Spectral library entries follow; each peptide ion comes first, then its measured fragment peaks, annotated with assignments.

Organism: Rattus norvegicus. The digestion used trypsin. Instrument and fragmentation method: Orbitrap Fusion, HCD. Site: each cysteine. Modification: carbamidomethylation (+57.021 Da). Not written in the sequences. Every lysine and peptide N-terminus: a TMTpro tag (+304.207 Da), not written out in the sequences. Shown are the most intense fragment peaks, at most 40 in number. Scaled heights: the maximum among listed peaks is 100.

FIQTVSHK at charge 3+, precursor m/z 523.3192
120.0808 (rel. 5) (F immonium)
156.0767 (rel. 9)
167.0815 (rel. 4)
195.0763 (rel. 5)
197.1032 (rel. 9) (internal SH-CO)
212.1029 (rel. 10)
225.0982 (rel. 16) (internal SH)
230.1702 (rel. 13)
233.1802 (rel. 7)
243.1087 (rel. 5)
294.6931 (rel. 46) (y2++)
305.2144 (rel. 28) (whole tag)
323.2249 (rel. 4)
338.2090 (rel. 27) (y3++)
347.2161 (rel. 5)
388.2879 (rel. 20)
388.7347 (rel. 9)
397.7406 (rel. 4)
424.2715 (rel. 4)
424.2879 (rel. 14) (a1)
451.3197 (rel. 92) (y1)
452.2827 (rel. 100) (b1)
537.3719 (rel. 9) (a2)
565.3667 (rel. 74) (b2)
582.3928 (rel. 9)
588.3788 (rel. 36) (y2)
657.3999 (rel. 6) (y3-H2O)
665.4296 (rel. 4) (a3)
675.4105 (rel. 44) (y3)
693.4252 (rel. 49) (b3)
706.4138 (rel. 5)
706.9150 (rel. 6)
750.4465 (rel. 7)
766.4779 (rel. 6) (a4)
774.4790 (rel. 7) (y4)
776.4623 (rel. 21) (b4-H2O)
794.4728 (rel. 30) (b4)
875.5286 (rel. 11) (y5)
893.5406 (rel. 8) (b5)
980.5724 (rel. 7) (b6)
Probability correct: 99%

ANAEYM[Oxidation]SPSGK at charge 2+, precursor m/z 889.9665
173.4970 (rel. 10)
173.5017 (rel. 18)
175.1190 (rel. 19)
230.1703 (rel. 39)
232.1771 (rel. 11)
233.1802 (rel. 11)
305.2146 (rel. 34) (whole tag)
348.2567 (rel. 19) (a1)
362.2366 (rel. 10)
376.2516 (rel. 49) (b1)
388.2881 (rel. 13)
451.3199 (rel. 26) (y1)
453.2091 (rel. 11)
490.2944 (rel. 38) (b2)
508.3413 (rel. 38) (y2)
533.3363 (rel. 13) (a3)
561.3315 (rel. 35) (b3)
595.3730 (rel. 15) (y3)
662.3795 (rel. 13) (a4)
690.3738 (rel. 68) (b4)
690.4102 (rel. 9)
692.4262 (rel. 100) (y4)
779.4579 (rel. 41) (y5)
819.4500 (rel. 11)
825.4426 (rel. 38) (a5)
849.4550 (rel. 13)
853.4371 (rel. 37) (b5)
857.9659 (rel. 84) (precursor-CH4SO++)
862.4948 (rel. 27) (y6-CH4SO)
936.4739 (rel. 26) (b6-CH4SO)
1000.4725 (rel. 9) (b6)
1023.5056 (rel. 21) (b7-CH4SO)
1025.5579 (rel. 26) (y7-CH4SO)
1225.6348 (rel. 9) (y9-CH4SO)
1554.7864 (rel. 26)
1557.7975 (rel. 18)
1559.8053 (rel. 18)
1621.8019 (rel. 9)
1623.8055 (rel. 11)
1624.8085 (rel. 13)
Probability correct: 99%

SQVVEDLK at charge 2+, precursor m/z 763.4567
173.4976 (rel. 17)
173.5024 (rel. 11)
230.1702 (rel. 70)
232.1768 (rel. 19)
233.1801 (rel. 24)
305.2143 (rel. 61) (whole tag)
323.2249 (rel. 9)
364.2517 (rel. 12) (a1)
388.2880 (rel. 13)
392.2463 (rel. 65) (b1)
409.2730 (rel. 8)
451.3196 (rel. 99) (y1)
492.3098 (rel. 18) (a2)
502.2939 (rel. 17) (b2-H2O)
520.3047 (rel. 83) (b2)
564.4037 (rel. 98) (y2)
591.3782 (rel. 40) (a3)
619.3732 (rel. 100) (b3)
679.4305 (rel. 41) (y3)
718.4415 (rel. 69) (b4)
754.4518 (rel. 10) (precursor-H2O++)
754.9469 (rel. 11) (precursor-NH3++)
790.4634 (rel. 8) (y4-H2O)
808.4732 (rel. 50) (y4)
819.4912 (rel. 7) (a5)
847.4841 (rel. 40) (b5)
907.5409 (rel. 42) (y5)
962.5104 (rel. 98) (b6)
1006.6093 (rel. 18) (y6)
1075.5946 (rel. 25) (b7)
1093.6055 (rel. 7)
1221.6995 (rel. 12)
1296.7438 (rel. 13)
1347.7620 (rel. 8)
1353.7700 (rel. 8)
1364.7693 (rel. 24)
1365.7706 (rel. 51)
1368.7814 (rel. 33)
1369.7836 (rel. 44)
1370.7892 (rel. 69)
Probability correct: 99%